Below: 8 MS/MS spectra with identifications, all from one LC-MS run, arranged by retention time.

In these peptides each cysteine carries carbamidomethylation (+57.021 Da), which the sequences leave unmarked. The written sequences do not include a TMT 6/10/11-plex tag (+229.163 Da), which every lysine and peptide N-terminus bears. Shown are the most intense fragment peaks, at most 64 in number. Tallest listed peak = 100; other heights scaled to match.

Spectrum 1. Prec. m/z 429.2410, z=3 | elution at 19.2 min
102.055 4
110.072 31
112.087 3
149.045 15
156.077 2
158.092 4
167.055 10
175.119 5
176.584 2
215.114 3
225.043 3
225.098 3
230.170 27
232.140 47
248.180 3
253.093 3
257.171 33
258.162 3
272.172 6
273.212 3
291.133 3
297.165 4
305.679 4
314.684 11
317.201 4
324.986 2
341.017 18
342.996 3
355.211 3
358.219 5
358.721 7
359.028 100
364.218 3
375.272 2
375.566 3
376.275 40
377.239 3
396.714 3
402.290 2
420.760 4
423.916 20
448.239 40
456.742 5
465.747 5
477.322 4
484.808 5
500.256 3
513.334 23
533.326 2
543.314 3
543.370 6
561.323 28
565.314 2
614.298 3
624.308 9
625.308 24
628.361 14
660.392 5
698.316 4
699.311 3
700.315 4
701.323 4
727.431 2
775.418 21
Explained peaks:
175.119,y1
272.172,y2
500.256,y4
614.298,y5
317.201,b1
543.370,b3
158.092,y1-NH3
402.290,a2
102.055,imm(E)
112.087,imm(R-NH3)
230.170,cleaved tag
Interpretation: SILENNNPR
Conf.: fairly high

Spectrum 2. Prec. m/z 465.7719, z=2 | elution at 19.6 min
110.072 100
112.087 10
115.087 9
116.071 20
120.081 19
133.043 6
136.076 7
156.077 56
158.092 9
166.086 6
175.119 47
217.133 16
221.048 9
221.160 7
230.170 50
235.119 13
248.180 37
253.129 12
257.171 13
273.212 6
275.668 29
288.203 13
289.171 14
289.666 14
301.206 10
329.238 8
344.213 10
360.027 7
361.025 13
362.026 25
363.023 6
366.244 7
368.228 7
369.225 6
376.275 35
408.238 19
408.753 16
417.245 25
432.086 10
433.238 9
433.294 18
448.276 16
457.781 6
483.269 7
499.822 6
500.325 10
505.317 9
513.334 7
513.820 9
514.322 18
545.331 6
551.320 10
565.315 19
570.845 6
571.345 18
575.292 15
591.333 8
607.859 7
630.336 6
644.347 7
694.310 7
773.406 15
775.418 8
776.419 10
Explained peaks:
116.071,y1
483.269,y5
630.336,y6
301.206,b1
448.276,b2
545.331,b3
408.238,b6++
273.212,a1
112.087,imm(R-NH3)
120.081,imm(F)
230.170,cleaved tag
Interpretation: AFPGGRP
Conf.: fairly high

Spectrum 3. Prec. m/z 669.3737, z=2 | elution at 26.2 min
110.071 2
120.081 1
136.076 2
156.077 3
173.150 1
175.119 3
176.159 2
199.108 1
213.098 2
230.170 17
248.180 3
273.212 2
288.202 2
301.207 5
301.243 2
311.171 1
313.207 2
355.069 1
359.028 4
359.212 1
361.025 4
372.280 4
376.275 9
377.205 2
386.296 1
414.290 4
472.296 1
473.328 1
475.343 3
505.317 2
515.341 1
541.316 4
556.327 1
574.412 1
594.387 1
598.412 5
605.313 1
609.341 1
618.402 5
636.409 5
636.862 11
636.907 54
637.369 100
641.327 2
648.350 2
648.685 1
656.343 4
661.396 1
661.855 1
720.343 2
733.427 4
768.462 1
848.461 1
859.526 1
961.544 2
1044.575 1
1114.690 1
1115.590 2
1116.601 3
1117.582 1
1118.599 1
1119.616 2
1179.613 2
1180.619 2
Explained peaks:
376.275,y1
505.317,y2
618.402,y3
733.427,y4
848.461,y5
961.544,y6
377.205,b1
605.313,b3
720.343,b4
541.316,b3-CH4SO
656.343,b4-CH4SO
637.369,precursor-CH4SO++
230.170,cleaved tag
Interpretation: M[Oxidation]IDDIEK
Conf.: fairly high

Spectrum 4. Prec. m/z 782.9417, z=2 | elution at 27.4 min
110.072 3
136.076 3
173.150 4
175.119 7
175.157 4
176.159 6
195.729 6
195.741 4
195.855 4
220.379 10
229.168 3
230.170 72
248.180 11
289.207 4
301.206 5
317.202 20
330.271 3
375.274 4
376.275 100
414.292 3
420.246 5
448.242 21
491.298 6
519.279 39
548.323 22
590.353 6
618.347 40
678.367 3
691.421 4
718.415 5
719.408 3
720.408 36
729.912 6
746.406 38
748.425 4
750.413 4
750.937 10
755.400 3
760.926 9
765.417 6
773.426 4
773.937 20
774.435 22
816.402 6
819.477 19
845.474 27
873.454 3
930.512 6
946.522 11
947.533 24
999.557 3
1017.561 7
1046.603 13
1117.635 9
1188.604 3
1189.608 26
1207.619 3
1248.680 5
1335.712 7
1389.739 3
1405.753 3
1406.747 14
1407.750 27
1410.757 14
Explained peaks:
376.275,y1
491.298,y2
548.323,y3
720.408,y5
819.477,y6
947.533,y7
1046.603,y8
1117.635,y9
1248.680,y10
317.202,b1
448.242,b2
519.279,b3
618.347,b4
746.406,b5
845.474,b6
946.522,b7
1017.561,b8
1189.608,b10
930.512,y7-NH3
289.207,a1
420.246,a2
590.353,a4
718.415,a5
773.937,precursor-H2O++
774.435,precursor-NH3++
230.170,cleaved tag
Interpretation: SMAVQVTAGDK
Conf.: high

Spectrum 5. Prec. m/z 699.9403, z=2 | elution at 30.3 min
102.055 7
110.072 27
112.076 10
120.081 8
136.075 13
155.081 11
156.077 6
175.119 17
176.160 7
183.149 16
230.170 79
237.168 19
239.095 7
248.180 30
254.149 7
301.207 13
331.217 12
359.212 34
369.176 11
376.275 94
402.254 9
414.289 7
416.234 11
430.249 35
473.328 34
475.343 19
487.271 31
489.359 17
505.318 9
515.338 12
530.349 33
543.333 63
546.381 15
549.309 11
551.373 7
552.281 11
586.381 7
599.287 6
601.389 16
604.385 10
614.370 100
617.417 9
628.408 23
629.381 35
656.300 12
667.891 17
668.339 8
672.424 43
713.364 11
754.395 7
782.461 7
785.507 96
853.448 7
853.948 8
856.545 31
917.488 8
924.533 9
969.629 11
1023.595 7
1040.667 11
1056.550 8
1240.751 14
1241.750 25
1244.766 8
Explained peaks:
376.275,y1
475.343,y2
546.381,y3
617.417,y4
785.507,y6
856.545,y7
969.629,y8
1040.667,y9
359.212,b1
430.249,b2
543.333,b3
614.370,b4
782.461,b6
924.533,b8
1023.595,b9
331.217,a1
402.254,a2
515.338,a3
102.055,imm(E)
230.170,cleaved tag
Interpretation: EALAPAAAVK
Conf.: high

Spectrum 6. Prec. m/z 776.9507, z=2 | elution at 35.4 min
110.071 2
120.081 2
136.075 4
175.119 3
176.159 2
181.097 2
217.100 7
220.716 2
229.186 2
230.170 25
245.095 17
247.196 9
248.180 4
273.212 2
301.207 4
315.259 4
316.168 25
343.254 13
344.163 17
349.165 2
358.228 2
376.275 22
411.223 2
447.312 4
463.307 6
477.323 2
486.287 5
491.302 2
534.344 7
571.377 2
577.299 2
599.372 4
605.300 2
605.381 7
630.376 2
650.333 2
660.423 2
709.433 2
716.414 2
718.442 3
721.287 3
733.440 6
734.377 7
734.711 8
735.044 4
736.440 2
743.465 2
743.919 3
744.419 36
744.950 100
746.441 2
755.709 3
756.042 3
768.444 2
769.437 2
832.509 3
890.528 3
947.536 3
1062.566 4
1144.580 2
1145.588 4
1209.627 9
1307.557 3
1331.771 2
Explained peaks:
376.275,y1
447.312,y2
660.423,y4
301.207,b1
358.228,b2
486.287,b3
599.372,b4
746.441,b5
743.465,y5-CH4SO
890.528,y6-CH4SO
273.212,a1
571.377,a4
718.442,a5
744.950,precursor-CH4SO++
120.081,imm(F)
230.170,cleaved tag
Interpretation: AGQIFM[Oxidation]NVAK
Conf.: fairly high

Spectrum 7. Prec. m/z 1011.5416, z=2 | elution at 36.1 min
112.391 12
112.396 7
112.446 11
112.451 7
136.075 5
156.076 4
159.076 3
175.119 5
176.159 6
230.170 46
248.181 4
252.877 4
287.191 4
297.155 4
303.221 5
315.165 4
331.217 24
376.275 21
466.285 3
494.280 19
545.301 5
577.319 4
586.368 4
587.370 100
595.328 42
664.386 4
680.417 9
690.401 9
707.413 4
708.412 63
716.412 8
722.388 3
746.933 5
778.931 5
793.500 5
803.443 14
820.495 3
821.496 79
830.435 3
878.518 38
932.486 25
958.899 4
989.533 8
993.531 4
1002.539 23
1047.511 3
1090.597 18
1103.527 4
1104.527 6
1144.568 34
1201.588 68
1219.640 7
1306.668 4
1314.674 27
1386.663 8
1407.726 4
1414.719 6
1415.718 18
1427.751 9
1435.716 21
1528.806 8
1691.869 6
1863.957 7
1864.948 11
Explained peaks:
376.275,y1
587.370,y3
716.412,y4
803.443,y5
932.486,y6
1047.511,y7
1144.568,y8
1201.588,y9
1314.674,y10
1427.751,y11
1528.806,y12
1691.869,y13
331.217,b1
494.280,b2
595.328,b3
708.412,b4
821.496,b5
878.518,b6
1090.597,b8
1219.640,b9
1306.668,b10
1435.716,b11
577.319,b3-H2O
690.401,b4-H2O
303.221,a1
466.285,a2
680.417,a4
793.500,a5
1407.726,a11
1002.539,precursor-H2O++
136.075,imm(Y)
230.170,cleaved tag
Interpretation: TYTLLGPDESEPNK
Conf.: high

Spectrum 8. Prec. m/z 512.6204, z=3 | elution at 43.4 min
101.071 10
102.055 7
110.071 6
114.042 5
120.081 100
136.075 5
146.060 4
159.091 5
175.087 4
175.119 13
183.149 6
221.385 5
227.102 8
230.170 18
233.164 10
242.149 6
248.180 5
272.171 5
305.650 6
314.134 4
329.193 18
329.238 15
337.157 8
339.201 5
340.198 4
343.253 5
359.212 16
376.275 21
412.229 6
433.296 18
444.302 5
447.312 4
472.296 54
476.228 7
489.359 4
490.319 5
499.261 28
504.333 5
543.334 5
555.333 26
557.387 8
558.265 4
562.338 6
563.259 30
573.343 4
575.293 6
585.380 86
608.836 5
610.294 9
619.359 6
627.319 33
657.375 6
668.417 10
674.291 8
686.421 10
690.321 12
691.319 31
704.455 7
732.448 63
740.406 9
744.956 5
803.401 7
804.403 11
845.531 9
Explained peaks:
175.119,y1
272.171,y2
329.193,y3
476.228,y4
563.259,y5
691.319,y6
804.403,y7
359.212,b1
472.296,b2
585.380,b3
732.448,b4
845.531,b5
412.229,y4-CH4SO
499.261,y5-CH4SO
627.319,y6-CH4SO
674.291,y6-NH3
337.157,y6-H2O++
740.406,y7-CH4SO
444.302,a2
557.387,a3
704.455,a4
242.149,internal-LQ
101.071,imm(Q)
102.055,imm(E)
120.081,imm(F)
230.170,cleaved tag
Interpretation: ELIFLQSM[Oxidation]GPR
Conf.: high

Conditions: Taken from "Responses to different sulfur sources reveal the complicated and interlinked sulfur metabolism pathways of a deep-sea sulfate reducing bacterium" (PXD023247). The sample analysed here came from Oceanidesulfovibrio marinus. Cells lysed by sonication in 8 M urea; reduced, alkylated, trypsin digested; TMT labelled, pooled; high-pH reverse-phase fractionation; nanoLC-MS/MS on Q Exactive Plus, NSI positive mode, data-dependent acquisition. Sample details: run type: fraction series; strain: CS1; material: cells. The sample was digested using trypsin. Instrument = Q Exactive Plus; fragmentation = HCD.